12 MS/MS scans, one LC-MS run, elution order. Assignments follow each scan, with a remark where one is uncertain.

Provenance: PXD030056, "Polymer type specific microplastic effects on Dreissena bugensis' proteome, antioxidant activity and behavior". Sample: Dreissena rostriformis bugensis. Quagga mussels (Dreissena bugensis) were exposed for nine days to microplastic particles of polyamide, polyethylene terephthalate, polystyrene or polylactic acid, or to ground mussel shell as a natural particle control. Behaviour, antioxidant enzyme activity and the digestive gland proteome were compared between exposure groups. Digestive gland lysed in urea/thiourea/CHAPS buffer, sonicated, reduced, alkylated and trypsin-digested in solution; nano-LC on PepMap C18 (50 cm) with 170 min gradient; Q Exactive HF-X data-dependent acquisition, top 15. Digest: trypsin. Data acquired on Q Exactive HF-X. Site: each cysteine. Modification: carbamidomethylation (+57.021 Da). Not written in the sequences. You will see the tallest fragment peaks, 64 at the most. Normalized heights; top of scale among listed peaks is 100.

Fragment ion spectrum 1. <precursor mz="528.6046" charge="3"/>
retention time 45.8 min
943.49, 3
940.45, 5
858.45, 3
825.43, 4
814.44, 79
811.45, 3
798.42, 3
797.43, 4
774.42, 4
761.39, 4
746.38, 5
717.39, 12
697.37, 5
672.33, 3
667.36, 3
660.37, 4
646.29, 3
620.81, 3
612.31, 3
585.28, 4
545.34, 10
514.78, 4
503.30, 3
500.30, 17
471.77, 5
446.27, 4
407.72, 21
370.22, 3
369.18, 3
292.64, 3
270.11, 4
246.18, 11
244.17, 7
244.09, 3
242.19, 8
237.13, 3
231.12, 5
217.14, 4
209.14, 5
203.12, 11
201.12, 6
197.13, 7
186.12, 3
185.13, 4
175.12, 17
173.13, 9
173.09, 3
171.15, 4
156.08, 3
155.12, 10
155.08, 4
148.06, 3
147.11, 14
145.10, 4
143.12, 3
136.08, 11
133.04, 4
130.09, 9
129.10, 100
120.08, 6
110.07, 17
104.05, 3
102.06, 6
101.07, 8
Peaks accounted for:
101.07: imm Q
104.05: imm M
110.07: imm H
175.12: y1
203.12: a2
231.12: b2
503.30: y4
585.28: y10++
620.81: y11++
746.38: y6
940.45: y8
Possible identities: {"VMIATQGHQDQSIR": 0.80}

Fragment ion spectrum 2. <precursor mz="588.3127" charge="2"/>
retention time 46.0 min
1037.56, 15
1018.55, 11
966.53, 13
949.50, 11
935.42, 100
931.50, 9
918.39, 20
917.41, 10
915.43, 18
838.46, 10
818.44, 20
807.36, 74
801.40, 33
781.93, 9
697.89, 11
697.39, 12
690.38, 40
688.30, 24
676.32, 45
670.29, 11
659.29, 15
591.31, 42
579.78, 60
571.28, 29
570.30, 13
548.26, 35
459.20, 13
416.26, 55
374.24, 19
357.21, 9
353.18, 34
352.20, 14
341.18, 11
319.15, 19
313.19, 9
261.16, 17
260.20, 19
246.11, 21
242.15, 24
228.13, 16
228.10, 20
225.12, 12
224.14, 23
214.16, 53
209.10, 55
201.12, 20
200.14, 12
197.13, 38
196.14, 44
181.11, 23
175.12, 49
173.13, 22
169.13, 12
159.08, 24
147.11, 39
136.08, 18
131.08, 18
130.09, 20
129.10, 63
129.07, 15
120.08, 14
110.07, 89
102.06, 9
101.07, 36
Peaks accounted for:
101.07: imm Q
110.07: imm H
129.10: y1-H2O
130.09: y1-NH3
136.08: imm Y
147.11: y1
181.11: a2
209.10: b2
260.20: y2
319.15: b3-H2O
357.21: y3-NH3
374.24: y3
670.29: b6-H2O
688.30: b6
838.46: y7
915.43: b8
949.50: y8-NH3
966.53: y8
1037.56: y9
Possible identities: {"HAQTSYINLK at M+1": 0.99}

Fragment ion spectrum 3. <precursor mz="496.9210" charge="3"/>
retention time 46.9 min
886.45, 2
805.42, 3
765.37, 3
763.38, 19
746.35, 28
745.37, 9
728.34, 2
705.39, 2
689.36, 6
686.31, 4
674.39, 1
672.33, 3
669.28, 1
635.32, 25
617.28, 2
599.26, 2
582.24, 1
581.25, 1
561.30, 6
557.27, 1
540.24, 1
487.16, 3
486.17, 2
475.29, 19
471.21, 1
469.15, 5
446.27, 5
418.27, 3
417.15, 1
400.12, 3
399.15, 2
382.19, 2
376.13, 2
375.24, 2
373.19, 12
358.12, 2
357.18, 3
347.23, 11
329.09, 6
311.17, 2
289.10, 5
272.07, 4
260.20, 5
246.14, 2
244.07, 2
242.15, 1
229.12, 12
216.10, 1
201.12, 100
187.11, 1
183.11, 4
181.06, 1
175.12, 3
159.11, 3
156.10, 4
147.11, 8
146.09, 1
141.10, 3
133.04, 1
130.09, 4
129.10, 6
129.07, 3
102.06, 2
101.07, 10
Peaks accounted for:
101.07: imm Q
102.06: imm E
175.12: y1
375.24: y3
446.27: y4
540.24: b5-NH3
557.27: b5
561.30: y5
669.28: b6-NH3
672.33: y6-NH3
686.31: b6
689.36: y6
Possible identities: {"KNAENELQDATVR at M+1": 0.90}

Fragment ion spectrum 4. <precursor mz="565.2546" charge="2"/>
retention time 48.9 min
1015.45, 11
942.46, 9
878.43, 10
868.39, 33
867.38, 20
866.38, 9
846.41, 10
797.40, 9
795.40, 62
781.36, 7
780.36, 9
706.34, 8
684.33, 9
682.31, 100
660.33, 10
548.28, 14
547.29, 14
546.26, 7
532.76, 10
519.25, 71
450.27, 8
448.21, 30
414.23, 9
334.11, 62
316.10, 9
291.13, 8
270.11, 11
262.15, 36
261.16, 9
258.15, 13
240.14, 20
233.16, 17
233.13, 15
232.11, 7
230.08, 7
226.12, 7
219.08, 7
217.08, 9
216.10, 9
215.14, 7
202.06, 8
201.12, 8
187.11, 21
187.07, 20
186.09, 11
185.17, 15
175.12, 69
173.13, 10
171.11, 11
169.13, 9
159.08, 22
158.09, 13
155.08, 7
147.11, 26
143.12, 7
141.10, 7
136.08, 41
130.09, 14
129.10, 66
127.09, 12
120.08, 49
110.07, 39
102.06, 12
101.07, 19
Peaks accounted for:
102.06: imm E
136.08: imm Y
158.09: y1-NH3
159.08: a2
175.12: y1
187.07: b2
217.08: internal ES
219.08: internal AM(ox)
262.15: y2
270.11: b3-CH4SO
316.10: b3-H2O
334.11: b3
448.21: y4
519.25: y5
532.76: parent-CH4SO++
546.26: b5-CH4SO
682.31: y6
795.40: y7
878.43: y8-CH4SO
Possible identities: {"DAM(ox)LYAGESR at M+1": 0.99}

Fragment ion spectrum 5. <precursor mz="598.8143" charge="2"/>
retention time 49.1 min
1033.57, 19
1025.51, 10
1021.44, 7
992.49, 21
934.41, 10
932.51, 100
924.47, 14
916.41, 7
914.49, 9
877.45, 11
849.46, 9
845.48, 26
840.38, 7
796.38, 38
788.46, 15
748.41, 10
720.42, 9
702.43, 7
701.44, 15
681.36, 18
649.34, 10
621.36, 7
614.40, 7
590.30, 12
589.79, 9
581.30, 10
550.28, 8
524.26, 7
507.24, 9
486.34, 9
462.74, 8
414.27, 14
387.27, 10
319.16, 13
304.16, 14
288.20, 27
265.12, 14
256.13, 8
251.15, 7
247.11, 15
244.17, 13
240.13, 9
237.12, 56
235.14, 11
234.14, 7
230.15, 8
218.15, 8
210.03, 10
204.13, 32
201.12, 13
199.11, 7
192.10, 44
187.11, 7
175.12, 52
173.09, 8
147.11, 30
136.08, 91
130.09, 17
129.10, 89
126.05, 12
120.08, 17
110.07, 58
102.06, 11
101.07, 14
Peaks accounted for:
102.06: imm E
129.10: y1-H2O
130.09: y1-NH3
136.08: imm Y
147.11: y1
187.11: y2-NH3
204.13: y2
319.16: y3
550.28: b4
589.79: parent-NH3++
621.36: a5
649.34: b5
720.42: a6
748.41: b6
849.46: a7
877.45: b7
992.49: b8
Possible identities: {"RYVMVVEDGK at M+1": 0.99}

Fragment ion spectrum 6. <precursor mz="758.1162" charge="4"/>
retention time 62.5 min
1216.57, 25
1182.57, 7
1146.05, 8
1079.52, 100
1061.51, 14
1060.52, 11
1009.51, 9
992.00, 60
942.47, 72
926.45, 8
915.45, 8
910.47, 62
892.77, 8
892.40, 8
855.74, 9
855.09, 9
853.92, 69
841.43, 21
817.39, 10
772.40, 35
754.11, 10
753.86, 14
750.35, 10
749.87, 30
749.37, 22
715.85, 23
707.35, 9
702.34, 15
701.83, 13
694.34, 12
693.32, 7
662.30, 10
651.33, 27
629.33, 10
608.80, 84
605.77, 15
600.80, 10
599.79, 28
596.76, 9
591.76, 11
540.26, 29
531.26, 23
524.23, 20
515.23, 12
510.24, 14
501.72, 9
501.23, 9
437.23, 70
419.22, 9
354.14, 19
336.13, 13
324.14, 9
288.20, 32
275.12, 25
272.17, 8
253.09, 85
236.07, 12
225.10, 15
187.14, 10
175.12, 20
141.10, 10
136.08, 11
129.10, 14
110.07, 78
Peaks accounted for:
110.07: imm H
136.08: imm Y
175.12: y1
225.10: a2
253.09: b2
336.13: b3-H2O
354.14: b3
515.23: b10-H2O++
524.23: b10++
596.76: b11-H2O++
600.80: y11++
605.77: b11++
651.33: y12++
662.30: b12++
707.35: y18+++
715.85: y13++
753.86: parent-NH3++++
754.11: parent-NH3++++ 13C
772.40: y14++
853.92: y15++
855.09: y23+++
892.40: b9-H2O
892.77: y24+++
910.47: y16++
926.45: y25+++
992.00: y17++
1009.51: y9-NH3
1060.52: y18++
1146.05: y20++
1216.57: y22-NH3++
Possible identities: {"DHTLNSANGHYLYIETSSPQRP(ox)GQTAR": 0.45, "DHTLNSANGHYLYIETSSP(ox)QRPGQTAR": 0.25}

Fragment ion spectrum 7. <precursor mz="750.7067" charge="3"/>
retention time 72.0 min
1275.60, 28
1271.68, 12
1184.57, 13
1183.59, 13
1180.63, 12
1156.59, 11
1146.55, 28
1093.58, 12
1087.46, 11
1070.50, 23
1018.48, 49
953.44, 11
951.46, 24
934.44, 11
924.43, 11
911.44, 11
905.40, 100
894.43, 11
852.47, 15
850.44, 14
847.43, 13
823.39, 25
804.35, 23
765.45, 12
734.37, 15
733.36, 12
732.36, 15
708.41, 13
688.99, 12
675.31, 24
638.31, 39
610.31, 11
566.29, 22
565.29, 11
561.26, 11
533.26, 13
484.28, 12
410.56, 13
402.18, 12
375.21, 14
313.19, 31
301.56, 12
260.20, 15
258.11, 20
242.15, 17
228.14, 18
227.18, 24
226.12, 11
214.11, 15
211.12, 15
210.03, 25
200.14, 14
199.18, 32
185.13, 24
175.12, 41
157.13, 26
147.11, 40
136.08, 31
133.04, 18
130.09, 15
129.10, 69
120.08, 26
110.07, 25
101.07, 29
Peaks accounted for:
101.07: imm Q
110.07: imm H
120.08: imm F
129.10: y1-H2O
130.09: y1-NH3
133.04: imm C(cam)
147.11: y1
157.13: a2
185.13: b2
242.15: b3
260.20: y2
375.21: internal VQF
402.18: b4
638.31: b6
847.43: y15-NH3++
1093.58: y9
1180.63: y10
Possible identities: {"LAGCHVIGTCSSDEKVQFLK at M+1": 0.90}

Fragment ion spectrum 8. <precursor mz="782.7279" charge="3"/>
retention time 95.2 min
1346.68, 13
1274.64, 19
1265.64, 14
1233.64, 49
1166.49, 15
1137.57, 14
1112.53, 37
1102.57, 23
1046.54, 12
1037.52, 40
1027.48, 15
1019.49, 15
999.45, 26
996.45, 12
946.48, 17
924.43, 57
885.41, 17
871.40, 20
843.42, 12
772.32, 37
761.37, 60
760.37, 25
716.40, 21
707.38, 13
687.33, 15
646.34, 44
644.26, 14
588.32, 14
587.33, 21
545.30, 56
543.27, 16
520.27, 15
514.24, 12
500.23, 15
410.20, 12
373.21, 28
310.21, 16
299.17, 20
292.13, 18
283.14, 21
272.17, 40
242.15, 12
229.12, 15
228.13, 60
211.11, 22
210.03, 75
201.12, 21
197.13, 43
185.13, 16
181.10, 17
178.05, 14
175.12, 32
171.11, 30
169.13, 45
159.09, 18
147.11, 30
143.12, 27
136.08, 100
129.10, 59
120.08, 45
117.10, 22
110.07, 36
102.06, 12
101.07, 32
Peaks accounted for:
101.07: imm Q
102.06: imm E
110.07: imm H
120.08: imm F
129.10: y1-H2O
136.08: imm Y
147.11: y1
169.13: internal PV-CO
197.13: internal PV
211.11: b2-NH3
228.13: b2
242.15: internal QI
310.21: internal IPV
500.23: b8++
514.24: internal TFHQ
545.30: y5
646.34: y6
761.37: y7
871.40: b7
924.43: y8
999.45: b8
1019.49: y9-H2O
1037.52: y9
1112.53: b9
1233.64: y11
Possible identities: {"VQEETFHQIPVLYDTPTAEK at M+1": 0.99}

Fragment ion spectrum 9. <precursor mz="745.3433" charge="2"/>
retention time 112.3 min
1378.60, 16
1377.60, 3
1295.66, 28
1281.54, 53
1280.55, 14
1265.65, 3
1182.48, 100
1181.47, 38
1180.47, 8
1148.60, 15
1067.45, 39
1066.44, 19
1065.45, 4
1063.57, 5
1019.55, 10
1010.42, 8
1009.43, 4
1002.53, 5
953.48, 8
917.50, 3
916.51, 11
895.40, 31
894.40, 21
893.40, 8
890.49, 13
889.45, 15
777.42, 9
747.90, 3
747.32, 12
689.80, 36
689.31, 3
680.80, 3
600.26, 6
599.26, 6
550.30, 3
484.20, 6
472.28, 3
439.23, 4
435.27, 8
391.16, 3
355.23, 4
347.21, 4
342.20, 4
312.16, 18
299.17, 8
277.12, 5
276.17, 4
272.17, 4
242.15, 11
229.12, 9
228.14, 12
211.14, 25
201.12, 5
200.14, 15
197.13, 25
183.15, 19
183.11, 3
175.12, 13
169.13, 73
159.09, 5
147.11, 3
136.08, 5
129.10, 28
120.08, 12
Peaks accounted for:
120.08: imm F
136.08: imm Y
175.12: y1
183.15: a2
211.14: b2
276.17: y2
439.23: y3
599.26: y4
893.40: y6
1065.45: y8
1180.47: y9
Possible identities: {"IPVDGDFFCYTR": 0.90}

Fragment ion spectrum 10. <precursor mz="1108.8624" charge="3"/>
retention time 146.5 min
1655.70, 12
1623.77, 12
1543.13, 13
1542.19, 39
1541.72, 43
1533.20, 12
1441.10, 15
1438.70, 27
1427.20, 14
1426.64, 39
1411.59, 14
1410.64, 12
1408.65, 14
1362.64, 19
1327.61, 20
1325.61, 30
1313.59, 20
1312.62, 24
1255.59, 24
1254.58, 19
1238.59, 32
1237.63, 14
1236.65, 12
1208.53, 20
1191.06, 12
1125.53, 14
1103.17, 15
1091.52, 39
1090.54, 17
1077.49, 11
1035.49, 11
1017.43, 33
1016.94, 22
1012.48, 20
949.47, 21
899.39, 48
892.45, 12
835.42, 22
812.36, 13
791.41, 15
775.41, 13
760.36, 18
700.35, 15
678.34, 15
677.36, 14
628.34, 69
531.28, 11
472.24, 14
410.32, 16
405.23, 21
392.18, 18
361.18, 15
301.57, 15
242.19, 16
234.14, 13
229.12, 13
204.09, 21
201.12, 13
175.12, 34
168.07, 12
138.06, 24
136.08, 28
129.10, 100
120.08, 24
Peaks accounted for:
136.08: imm Y
175.12: y1
242.19: b2
405.23: y3
472.24: b4
700.35: b6
812.36: y6
835.42: b14++
899.39: y7
949.47: b16++
1012.48: y8
1035.49: b18++
1077.49: y18++
1125.53: y19-NH3++
1254.58: y10
1255.59: y10 13C
1312.62: y22++
1426.64: y12
1438.70: b12-NH3
1533.20: y26-NH3++
Possible identities: {"LKDDEVDELLREVDIN(deam)GDNQISYEDMVR at M+1": 0.90}

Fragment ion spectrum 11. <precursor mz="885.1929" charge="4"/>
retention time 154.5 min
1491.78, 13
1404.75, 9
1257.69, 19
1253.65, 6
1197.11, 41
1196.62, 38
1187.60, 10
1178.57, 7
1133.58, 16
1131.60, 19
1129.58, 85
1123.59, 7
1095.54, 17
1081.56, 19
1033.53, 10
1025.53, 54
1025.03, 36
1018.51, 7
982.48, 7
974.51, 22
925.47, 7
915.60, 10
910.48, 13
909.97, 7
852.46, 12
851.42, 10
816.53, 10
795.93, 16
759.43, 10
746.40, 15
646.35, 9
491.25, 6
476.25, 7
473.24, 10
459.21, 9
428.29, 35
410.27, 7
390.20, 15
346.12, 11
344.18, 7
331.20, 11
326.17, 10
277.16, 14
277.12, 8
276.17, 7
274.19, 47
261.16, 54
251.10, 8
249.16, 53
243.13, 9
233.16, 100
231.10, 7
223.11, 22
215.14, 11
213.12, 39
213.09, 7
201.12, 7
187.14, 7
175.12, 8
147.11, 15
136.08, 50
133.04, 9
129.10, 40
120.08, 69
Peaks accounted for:
120.08: imm F
175.12: y1
274.19: y2
346.12: internal TED
390.20: internal FLE
459.21: internal LTED
476.25: y4
491.25: internal FLET
646.35: y6
746.40: y14++
759.43: y7
795.93: y15++
852.46: y16++
909.97: y17++
910.48: y17++ 13C
974.51: y18++
1025.03: y19++
1025.53: y19++ 13C
1081.56: y20++
1123.59: y21-NH3++
1129.58: y11
1187.60: y22-H2O++
1196.62: y22++
1253.65: b21++
1257.69: y12
1404.75: y13
1491.78: y14
Possible identities: {"TPEWN(deam)EKFLETLTEDIVSFKPSGELGLSDVR": 0.75, "TPEWNEKFLETLTEDIVSFKPSGELGLSDVR at M+1": 0.15}

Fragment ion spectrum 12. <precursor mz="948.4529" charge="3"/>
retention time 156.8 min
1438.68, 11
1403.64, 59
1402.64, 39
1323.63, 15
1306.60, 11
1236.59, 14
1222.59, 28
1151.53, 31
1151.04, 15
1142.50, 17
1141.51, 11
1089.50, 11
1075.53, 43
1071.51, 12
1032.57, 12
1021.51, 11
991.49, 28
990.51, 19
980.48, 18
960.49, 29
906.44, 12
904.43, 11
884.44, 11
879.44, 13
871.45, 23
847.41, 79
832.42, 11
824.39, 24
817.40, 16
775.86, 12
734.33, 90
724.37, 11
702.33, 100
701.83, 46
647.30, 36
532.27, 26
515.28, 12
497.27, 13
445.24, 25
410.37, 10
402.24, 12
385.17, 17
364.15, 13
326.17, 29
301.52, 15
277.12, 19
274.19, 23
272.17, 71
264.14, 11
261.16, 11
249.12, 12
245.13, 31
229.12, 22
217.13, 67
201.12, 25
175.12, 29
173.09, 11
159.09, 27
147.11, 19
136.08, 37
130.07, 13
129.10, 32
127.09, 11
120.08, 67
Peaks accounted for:
120.08: imm F
136.08: imm Y
175.12: y1
274.19: y2
364.15: internal DTF
532.27: y4
647.30: y5
724.37: b7-NH3
734.33: y6
847.41: y7
960.49: y8
1075.53: y9
1222.59: y10
1306.60: y11-NH3
1323.63: y11
1438.68: y12
Possible identities: {"QTVAILN(deam)DTGIDYDTFDILSDEEVR": 0.80}